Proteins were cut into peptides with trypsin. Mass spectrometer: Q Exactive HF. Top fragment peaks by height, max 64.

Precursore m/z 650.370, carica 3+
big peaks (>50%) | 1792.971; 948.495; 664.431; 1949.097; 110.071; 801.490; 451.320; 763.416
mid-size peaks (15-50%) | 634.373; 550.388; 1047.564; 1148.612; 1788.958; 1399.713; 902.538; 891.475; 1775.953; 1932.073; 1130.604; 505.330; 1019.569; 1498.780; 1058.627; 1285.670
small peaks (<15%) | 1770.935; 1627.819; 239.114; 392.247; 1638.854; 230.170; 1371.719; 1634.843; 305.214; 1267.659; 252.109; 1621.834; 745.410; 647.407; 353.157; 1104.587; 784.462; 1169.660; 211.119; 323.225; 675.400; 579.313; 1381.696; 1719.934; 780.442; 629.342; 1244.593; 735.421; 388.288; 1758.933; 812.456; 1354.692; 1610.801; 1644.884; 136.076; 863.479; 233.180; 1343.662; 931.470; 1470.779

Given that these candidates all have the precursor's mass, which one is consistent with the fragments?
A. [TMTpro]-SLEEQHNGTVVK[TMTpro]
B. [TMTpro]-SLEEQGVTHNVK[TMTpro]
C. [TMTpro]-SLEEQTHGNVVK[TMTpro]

B; [TMTpro]-SLEEQGVTHNVK[TMTpro].

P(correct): 0.99
Annotation: 110.071: imm. H | 211.119: internal TH-CO | 239.114: internal TH | 252.109: internal HN | 305.214: cleaved tag | 353.157: internal THN | 392.247: b1 | 451.320: y1 | 505.330: b2 | 550.388: y2 | 634.373: b3 | 647.407: y3-NH3 | 664.431: y3 | 735.421: a4 | 745.410: b4-H2O | 763.416: b4 | 784.462: y4-NH3 | 801.490: y4 | 863.479: a5 | 891.475: b5 | 902.538: y5 | 931.470: b6-NH3 | 948.495: b6 | 1019.569: a7 | 1047.564: b7 | 1058.627: y7 | 1130.604: b8-H2O | 1148.612: b8 | 1169.660: y8-NH3 | 1267.659: b9-H2O | 1285.670: b9 | 1371.719: a10 | 1381.696: b10-H2O | 1399.713: b10 | 1470.779: a11 | 1498.780: b11 | 1949.097: prec